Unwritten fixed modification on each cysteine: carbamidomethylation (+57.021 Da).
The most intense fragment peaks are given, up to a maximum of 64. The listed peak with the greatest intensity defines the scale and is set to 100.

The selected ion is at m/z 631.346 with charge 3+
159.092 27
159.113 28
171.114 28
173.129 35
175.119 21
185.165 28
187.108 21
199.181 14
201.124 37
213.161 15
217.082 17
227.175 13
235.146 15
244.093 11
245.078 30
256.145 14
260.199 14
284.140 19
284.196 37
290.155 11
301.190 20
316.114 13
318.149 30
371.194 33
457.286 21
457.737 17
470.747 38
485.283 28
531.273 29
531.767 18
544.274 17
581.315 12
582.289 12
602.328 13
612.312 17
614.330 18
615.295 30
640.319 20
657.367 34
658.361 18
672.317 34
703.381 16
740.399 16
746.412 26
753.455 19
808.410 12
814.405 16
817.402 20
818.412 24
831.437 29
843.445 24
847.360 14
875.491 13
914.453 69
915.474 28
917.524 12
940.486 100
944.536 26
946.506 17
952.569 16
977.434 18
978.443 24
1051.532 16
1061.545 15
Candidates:
- VLKPTVDAQPWLQDGPK (0.90)
Mods: none
Theoretical neutral mass: 1891.0203 Da
Share of listed intensity explained: 27%
Precursor neutral mass: 1891.016 Da
Order taken from the database: V1-L2, K3-D7, A8-Q9, Q13-D14, G15-K17
Peak identities:
  159.092 immonium W
  185.165 a2
  213.161 b2
  301.190 y3
  470.747 y8^2+
  544.274 y5
  640.319 y6-NH3
  657.367 y6
  753.455 b7
  831.437 y15-H2O^2+
  843.445 y7
  940.486 y8
  952.569 b9
  1051.532 y9-NH3

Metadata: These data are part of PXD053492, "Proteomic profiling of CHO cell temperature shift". Source species: Cricetulus griseus. Recorded for this sample: strain: CHO-K1 (monoclonal antibody producing); material: cells; medium: SFM-II; treatment: 37 °C (no shift). Proteins were cut into peptides with trypsin. Acquired on Orbitrap Eclipse with HCD.